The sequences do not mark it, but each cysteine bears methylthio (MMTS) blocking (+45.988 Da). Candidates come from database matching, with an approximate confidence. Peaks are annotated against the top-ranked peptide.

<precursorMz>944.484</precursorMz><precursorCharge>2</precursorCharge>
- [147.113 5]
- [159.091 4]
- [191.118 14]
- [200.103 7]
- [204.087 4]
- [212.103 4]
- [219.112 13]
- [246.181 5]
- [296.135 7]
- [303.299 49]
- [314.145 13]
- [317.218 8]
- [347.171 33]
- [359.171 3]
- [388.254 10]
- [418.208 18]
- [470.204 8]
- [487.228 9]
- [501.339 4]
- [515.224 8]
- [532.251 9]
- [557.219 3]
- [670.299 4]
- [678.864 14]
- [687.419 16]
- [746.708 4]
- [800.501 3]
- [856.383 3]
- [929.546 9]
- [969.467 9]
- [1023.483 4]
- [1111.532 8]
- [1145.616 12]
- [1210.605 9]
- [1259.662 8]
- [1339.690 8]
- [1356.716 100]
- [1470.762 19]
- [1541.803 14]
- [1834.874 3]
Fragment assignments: {"y1 +K": 147.11, "y2 +V": 246.18, "y3 +A": 317.22, "y4 +A": 388.25, "y5 +L": 501.34, "y6 +W": 687.42, "y7 +I": 800.50, "y8 +E": 929.55, "y10 +SE": 1145.62, "y11 +N": 1259.66, "y12 +P": 1356.72, "y12(2+)": 678.86, "y13 +N": 1470.76, "y14 +A": 1541.80, "b2 +AF": 219.11, "b3 +Q": 347.17, "b4 +A": 418.21, "b5 +N": 532.25, "y12-NH3": 1339.69, "b5-NH3": 515.22, "a2": 191.12, "internal QA": 200.10, "internal NP": 212.10, "internal QAN": 314.15, "internal PNSEE": 557.22, "internal PNSEEI": 670.30, "immonium W": 159.09}
Matches:
* AFQANPNSEEIWLAAVK - confident
Mods: none; Chemical formula: C86H130N22O26; Monoisotopic mass: 1886.9527 Da; Matched intensity: 75%; Bond coverage: 14 of 16; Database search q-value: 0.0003; Source protein: Pre-mRNA-processing factor 6 (Prpf6, Q91YR7); Species: Mus musculus; Order not shown by the fragments: A1-F2, S8-E9

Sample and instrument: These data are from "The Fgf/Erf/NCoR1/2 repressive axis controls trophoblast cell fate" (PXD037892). The sample comes from Mus musculus. The protease used was trypsin. These are HCD spectra.